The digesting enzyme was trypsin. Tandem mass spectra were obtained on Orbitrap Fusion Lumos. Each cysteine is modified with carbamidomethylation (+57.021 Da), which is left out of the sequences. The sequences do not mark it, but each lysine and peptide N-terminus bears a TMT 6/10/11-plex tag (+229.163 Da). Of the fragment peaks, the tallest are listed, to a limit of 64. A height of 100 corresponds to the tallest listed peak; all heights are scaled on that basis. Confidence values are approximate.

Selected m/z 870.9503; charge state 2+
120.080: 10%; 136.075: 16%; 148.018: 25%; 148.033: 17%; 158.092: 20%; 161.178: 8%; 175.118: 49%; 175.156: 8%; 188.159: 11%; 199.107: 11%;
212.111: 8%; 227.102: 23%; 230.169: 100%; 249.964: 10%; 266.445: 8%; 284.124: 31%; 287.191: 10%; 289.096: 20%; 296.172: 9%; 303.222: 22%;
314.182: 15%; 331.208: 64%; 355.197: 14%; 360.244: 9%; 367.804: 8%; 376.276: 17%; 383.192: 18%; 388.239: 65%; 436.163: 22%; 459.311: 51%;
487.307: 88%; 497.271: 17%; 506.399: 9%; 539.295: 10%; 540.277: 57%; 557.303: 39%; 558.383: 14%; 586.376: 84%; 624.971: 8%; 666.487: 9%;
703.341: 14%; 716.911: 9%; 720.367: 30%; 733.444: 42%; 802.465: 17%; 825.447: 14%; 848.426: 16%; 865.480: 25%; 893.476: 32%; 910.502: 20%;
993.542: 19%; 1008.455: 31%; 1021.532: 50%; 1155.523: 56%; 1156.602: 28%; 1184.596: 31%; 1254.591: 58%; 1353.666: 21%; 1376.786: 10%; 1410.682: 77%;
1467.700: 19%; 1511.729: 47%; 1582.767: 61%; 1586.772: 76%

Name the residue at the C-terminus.
Arginine (R).

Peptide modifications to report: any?
None to report.

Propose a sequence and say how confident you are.
* TGVVFCQYPEGVR [very strong]

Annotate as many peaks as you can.
230.169 tag ion, 487.307 b3, 586.376 b4, 1410.682 b10, 388.239 b2, 331.208 y3, 1254.591 y10, 540.277 y5-NH3, 1155.523 y9, 459.311 a3, 1021.532 b7, 175.118 y1, 733.444 b5, 557.303 y5, 893.476 b6, 284.124 int(PEG), 1008.455 y8, 1184.596 b8, 720.367 y6, 1156.602 a8, 865.480 a6, 227.102 int(PE), 436.163 int(FCQ), 303.222 a1, 1353.666 y11, 158.092 y1-NH3, 289.096 int(CQ), 993.542 a7, 1467.700 b11, 383.192 int(PEGV), 136.075 Y immonium, 848.426 y7, 314.182 y3-NH3, 558.383 a4, 703.341 y6-NH3, 199.107 int(PE-CO), 539.295 y5-H2O, 120.080 F immonium, 360.244 a2

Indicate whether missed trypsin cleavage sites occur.
There are none.